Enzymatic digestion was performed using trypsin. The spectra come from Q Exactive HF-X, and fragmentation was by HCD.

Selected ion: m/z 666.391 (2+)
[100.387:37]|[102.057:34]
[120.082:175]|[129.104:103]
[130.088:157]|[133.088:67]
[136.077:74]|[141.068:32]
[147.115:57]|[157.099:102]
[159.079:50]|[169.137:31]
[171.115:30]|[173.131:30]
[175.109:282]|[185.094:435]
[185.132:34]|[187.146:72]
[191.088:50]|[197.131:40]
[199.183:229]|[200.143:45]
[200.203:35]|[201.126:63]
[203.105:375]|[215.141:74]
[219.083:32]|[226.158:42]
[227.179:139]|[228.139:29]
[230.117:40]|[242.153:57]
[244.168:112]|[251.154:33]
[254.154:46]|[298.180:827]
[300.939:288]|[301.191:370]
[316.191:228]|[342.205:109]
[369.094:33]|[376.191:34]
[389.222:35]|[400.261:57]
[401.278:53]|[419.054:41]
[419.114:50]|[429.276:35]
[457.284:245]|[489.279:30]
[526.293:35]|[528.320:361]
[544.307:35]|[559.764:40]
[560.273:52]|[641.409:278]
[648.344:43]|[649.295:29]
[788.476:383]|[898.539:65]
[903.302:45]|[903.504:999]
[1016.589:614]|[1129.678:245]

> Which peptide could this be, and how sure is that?
TTLLDFIAGVGPK
Confidence in the match: firm, 99%
Also possible: none

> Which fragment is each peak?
{"120.08": "immonium F", "129.10": "y1-H2O", "130.09": "y1-NH3", "147.12": "y1", "157.10": "internal GV", "175.11": "a2", "185.09": "b2-H2O", "185.13": "internal IA", "187.15": "internal TL-CO", "197.13": "internal TL-H2O", "199.18": "internal LL-CO", "203.11": "b2", "215.14": "internal TL", "226.16": "y2-H2O", "227.18": "internal LL", "228.14": "internal AGV", "242.15": "internal IAG", "244.17": "y2", "254.15": "internal VGP", "298.18": "b3-H2O", "301.19": "y3", "316.19": "b3", "342.21": "internal LLD", "376.19": "internal LDF", "389.22": "internal FIAG", "400.26": "y4", "401.28": "a4", "429.28": "b4", "457.28": "y5", "489.28": "internal LLDF", "526.29": "b5-H2O", "528.32": "y6", "544.31": "b5", "641.41": "y7", "788.48": "y8", "903.50": "y9", "1016.59": "y10", "1129.68": "y11"}

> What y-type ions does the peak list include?
y1, y2, y3, y4, y5, y6, y7, y8, y9, y10 and y11.

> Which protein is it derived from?
ATP-binding cassette domain-containing protein (KII88_05060, A0AB35FZ77, Leuconostoc gelidum), residues 40 to 52; number of other genes with the same peptide: 2.

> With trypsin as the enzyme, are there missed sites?
No.